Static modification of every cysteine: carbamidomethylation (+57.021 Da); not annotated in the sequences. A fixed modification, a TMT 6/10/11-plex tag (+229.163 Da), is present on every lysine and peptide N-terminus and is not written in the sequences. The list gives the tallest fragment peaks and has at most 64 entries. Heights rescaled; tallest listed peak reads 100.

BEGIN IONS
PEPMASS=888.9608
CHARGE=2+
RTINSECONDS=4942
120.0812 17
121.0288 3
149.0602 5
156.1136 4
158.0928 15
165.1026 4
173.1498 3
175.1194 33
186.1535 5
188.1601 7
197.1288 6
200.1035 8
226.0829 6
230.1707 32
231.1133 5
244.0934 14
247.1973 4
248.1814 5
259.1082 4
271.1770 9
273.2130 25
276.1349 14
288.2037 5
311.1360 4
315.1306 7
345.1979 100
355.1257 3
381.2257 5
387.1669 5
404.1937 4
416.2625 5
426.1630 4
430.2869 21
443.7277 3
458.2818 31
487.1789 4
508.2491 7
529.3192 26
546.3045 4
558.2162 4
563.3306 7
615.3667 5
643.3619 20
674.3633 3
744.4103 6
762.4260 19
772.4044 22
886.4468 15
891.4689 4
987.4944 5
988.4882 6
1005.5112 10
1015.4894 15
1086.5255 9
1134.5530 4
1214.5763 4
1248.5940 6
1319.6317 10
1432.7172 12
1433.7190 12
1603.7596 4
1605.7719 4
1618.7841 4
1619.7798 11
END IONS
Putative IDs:
#1 DIANENEAQFQIR (near certain, 99%)
PTMs: only the fixed ones | Monoisotopic mass: 1775.9005 Da | Error: +3.7 ppm | Backbone bonds with an ion: 12 of 12 | Protein: AP-1 complex subunit beta-1 (Ap1b1, O35643) | Protein's organism: Mus musculus
Matched peaks:
| m/z | ion |
|---|---|
| 175.1194 | y1 +R |
| 288.2037 | y2 +I |
| 416.2625 | y3 +Q |
| 563.3306 | y4 +F |
| 762.4260 | y6 +AQ |
| 891.4689 | y7 +E |
| 1005.5112 | y8 +N |
| 1134.5530 | y9 +E |
| 1248.5940 | y10 +N |
| 1319.6317 | y11 +A |
| 1432.7172 | y12 +I |
| 345.1979 | b1 +D |
| 458.2818 | b2 +I |
| 529.3192 | b3 +A |
| 643.3619 | b4 +N |
| 772.4044 | b5 +E |
| 886.4468 | b6 +N |
| 1015.4894 | b7 +E |
| 1086.5255 | b8 +A |
| 1214.5763 | b9 +Q |
| 158.0928 | y1-NH3 |
| 271.1770 | y2-NH3 |
| 546.3045 | y4-NH3 |
| 674.3633 | y5-NH3 |
| 987.4944 | y8-H2O |
| 988.4882 | y8-NH3 |
| 430.2869 | a2 |
| 615.3667 | a4 |
| 744.4103 | a5 |
| 200.1035 | int AQ |
| 226.0829 | int NE-H2O |
| 244.0934 | int NE |
| 276.1349 | int QF |
| 315.1306 | int ANE |
| 404.1937 | int QFQ |
| 487.1789 | int NENE |
| 120.0812 | imm(F) |
| 230.1707 | whole tag |
| 1433.7190 | y12 iso1 |

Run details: Organism: Mus musculus. Sample conditions: material: spinal cord, Triton X-100 insoluble fraction; extract: 0.5% Triton X-100 insoluble fraction. The proteins underwent trypsin digestion. MS/MS acquired on Orbitrap Fusion Lumos.